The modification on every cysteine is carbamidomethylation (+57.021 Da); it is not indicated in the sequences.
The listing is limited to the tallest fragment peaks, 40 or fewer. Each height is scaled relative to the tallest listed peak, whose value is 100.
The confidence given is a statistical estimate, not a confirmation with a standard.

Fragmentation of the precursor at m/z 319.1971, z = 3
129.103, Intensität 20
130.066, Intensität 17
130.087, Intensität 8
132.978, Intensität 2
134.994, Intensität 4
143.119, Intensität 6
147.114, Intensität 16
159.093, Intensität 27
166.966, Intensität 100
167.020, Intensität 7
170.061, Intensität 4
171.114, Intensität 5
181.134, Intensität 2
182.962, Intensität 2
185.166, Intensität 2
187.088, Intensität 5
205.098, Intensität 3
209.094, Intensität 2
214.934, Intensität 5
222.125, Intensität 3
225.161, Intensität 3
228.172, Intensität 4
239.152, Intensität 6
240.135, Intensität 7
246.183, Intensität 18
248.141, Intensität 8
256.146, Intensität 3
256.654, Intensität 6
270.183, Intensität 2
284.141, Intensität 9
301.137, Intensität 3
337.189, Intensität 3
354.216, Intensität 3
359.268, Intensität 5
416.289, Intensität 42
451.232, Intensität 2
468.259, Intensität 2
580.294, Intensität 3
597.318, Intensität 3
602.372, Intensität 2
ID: KQPWGLVK
Estimated probability: 0.99
Modified residues: none | Molecular formula: C46H74N12O10 | Calculated mass: 954.5651 Da | Error: +4.6 ppm | Intensity explained: 45% | Cleavages seen: 5 of 7 | Precursor neutral mass: 954.569 Da
Assignments:
129.103, Intensität 20 (y1-H2O)
130.066, Intensität 17 (none)
130.087, Intensität 8 (y1-NH3)
132.978, Intensität 2 (none)
134.994, Intensität 4 (none)
143.119, Intensität 6 (none)
147.114, Intensität 16 (y1)
159.093, Intensität 27 (immonium W)
166.966, Intensität 100 (none)
167.020, Intensität 7 (none)
170.061, Intensität 4 (none)
171.114, Intensität 5 (none)
181.134, Intensität 2 (none)
182.962, Intensität 2 (none)
185.166, Intensität 2 (none)
187.088, Intensität 5 (none)
205.098, Intensität 3 (none)
209.094, Intensität 2 (none)
214.934, Intensität 5 (none)
222.125, Intensität 3 (none)
225.161, Intensität 3 (none)
228.172, Intensität 4 (y2-H2O)
239.152, Intensität 6 (b2-H2O)
240.135, Intensität 7 (b2-NH3)
246.183, Intensität 18 (y2)
248.141, Intensität 8 (none)
256.146, Intensität 3 (none)
256.654, Intensität 6 (none)
270.183, Intensität 2 (int GLV)
284.141, Intensität 9 (none)
301.137, Intensität 3 (none)
337.189, Intensität 3 (b3-NH3)
354.216, Intensität 3 (b3)
359.268, Intensität 5 (y3)
416.289, Intensität 42 (y4)
451.232, Intensität 2 (none)
468.259, Intensität 2 (none)
580.294, Intensität 3 (b5-NH3)
597.318, Intensität 3 (b5)
602.372, Intensität 2 (y5)

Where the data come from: The sample analysed here came from Homo sapiens. Digestion: trypsin. MS/MS fragmentation: HCD.